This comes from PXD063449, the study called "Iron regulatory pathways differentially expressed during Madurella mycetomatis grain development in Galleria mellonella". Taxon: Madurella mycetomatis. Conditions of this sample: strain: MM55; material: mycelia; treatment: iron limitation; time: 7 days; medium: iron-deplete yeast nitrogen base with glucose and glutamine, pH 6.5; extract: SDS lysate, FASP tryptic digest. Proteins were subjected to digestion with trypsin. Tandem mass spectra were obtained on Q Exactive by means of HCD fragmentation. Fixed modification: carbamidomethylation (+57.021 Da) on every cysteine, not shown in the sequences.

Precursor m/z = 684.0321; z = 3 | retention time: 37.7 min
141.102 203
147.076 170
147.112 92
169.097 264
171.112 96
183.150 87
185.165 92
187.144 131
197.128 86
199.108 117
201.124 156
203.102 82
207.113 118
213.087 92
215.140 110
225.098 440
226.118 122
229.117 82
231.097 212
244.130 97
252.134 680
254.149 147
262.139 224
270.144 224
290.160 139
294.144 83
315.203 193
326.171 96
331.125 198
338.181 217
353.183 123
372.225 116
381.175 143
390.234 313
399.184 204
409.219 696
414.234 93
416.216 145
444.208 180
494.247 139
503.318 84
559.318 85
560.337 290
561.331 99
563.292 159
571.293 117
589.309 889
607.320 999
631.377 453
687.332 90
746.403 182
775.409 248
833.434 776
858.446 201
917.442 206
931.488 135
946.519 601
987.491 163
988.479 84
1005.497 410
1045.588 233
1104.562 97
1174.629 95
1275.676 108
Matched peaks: y1+ +K 147.112, y2+ +D 262.139, y3+ +K 390.234, y4+ +L 503.318, y5+ +G 560.337, y6+ +A 631.377, y7+ +D 746.403, y8+ +S 833.434, y9+ +L 946.519, y10+ +V 1045.588, y11+ +E 1174.629, y12+ +T 1275.676, b2+ +HS 225.098, b3+ +I 338.181, b4+ +A 409.219, b6+ +PT 607.320, b8+ +PA 775.409, b10+ +TE 1005.497, b11+ +V 1104.562, y2-H2O+ 244.130, y3-H2O+ 372.225, b6-H2O+ 589.309, b9-H2O+ 858.446, b10-H2O+ 987.491, b10-H2O++ 494.247, AP-CO internal 141.102, AP internal 169.097, GL internal 171.112, PT internal 199.108, SI internal 201.124, TE-CO internal 203.102, TE-H2O internal 213.087, EV internal 229.117, TE internal 231.097, APT-H2O internal 252.134, APT internal 270.144, SDAG internal 331.125, PATE internal 399.184, GLKD internal 414.234
Assignment: HSIAPTPATEVLSDAGLKDK (firm)
Share of listed intensity explained: 78%
Cleavages seen: 16 of 19
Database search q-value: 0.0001
Source protein: NAD-specific glutamate dehydrogenase (MMYC01_210667, A0A175VPX0)
Species: Madurella mycetomatis
Observed mass: 2049.074 Da